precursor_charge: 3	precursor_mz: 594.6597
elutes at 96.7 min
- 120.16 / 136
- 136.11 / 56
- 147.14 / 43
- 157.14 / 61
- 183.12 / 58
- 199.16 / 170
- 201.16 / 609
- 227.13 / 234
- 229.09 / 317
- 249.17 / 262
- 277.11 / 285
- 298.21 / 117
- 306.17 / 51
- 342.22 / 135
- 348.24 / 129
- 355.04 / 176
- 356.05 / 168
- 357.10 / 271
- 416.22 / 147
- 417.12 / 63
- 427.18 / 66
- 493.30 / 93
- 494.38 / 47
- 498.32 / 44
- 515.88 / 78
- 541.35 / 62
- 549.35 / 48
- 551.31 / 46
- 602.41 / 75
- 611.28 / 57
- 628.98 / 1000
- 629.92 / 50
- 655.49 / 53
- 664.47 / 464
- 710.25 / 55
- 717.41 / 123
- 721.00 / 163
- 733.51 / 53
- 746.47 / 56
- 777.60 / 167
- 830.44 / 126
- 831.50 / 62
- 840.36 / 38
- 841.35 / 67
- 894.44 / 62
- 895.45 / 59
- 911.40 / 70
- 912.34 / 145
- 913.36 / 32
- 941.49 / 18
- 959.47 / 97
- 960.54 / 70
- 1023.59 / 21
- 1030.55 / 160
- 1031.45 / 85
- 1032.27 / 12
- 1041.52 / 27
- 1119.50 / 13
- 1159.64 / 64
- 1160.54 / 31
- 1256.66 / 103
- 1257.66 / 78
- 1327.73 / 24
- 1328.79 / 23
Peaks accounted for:
- 147.14: y1 +K
- 416.22: y3 +LR
- 602.41: y5 +AD
- 717.41: y6 +D
- 830.44: y7 +L
- 959.47: y8 +E
- 1030.55: y9 +A
- 515.88: y9++
- 1159.64: y10 +E
- 1256.66: y11 +P
- 628.98: y11++
- 1327.73: y12 +A
- 664.47: y12++
- 721.00: y13++ +L
- 777.60: y14++ +L
- 229.09: b2 +DI
- 342.22: b3 +L
- 941.49: y8-H2O
- 655.49: y12-H2O++
- 201.16: a2
- 498.32: a5
- 831.50: y7 isotope
- 960.54: y8 isotope
- 1031.45: y9 isotope
- 1160.54: y10 isotope
- 1257.66: y11 isotope
- 1328.79: y12 isotope
Candidates, best first:
#1 DILLAPEAELDADLRK	0.99
Formula: C78H132N20O27 | Precursor error: +0.1 ppm | Backbone bonds with an ion: 12 of 15 | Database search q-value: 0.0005 | Protein match: Titin isoform X1 (ttn.2, A0AC58GHF7) | Protein positions: 18385-18400 | Organism: Danio rerio | Observed mass: 1780.957 Da

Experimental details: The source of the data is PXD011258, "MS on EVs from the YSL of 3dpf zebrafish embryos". The biological material was derived from Danio rerio. Conditions of this sample: material: extracellular vesicles. The peptides come from proteins digested with trypsin. Instrument: LTQ Orbitrap, HCD. Low-resolution MS/MS; allow 0.5 m/z on fragment masses.